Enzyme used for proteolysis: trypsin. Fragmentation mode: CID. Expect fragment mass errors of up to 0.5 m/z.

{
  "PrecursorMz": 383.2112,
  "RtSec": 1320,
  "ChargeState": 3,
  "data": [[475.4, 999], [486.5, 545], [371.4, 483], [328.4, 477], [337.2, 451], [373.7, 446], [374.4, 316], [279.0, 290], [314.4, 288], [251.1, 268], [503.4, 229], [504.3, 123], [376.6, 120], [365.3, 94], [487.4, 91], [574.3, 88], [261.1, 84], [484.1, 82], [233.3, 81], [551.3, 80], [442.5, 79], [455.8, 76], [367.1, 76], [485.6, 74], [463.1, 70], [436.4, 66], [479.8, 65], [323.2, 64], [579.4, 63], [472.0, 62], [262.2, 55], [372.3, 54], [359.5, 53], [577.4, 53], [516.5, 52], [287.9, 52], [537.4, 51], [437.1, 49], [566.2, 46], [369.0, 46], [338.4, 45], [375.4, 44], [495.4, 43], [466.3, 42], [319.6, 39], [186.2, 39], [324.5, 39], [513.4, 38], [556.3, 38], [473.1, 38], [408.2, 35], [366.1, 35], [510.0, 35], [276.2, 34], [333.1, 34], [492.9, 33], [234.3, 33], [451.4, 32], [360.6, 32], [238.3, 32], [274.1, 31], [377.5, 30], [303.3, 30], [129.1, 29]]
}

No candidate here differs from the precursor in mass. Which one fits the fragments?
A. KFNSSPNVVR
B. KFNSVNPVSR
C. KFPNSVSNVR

The peptide is KFPNSVSNVR (C). b and y ion matches: 6 for A, 5 for B and 11 for C.

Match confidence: probable, 90%
Interpreted peaks: b2 276.2, b5-H2O^2 or y5-H2O^2 279.0, b6-H2O^2 328.4, b6^2 337.2, y4 475.4, y5 or b5 574.3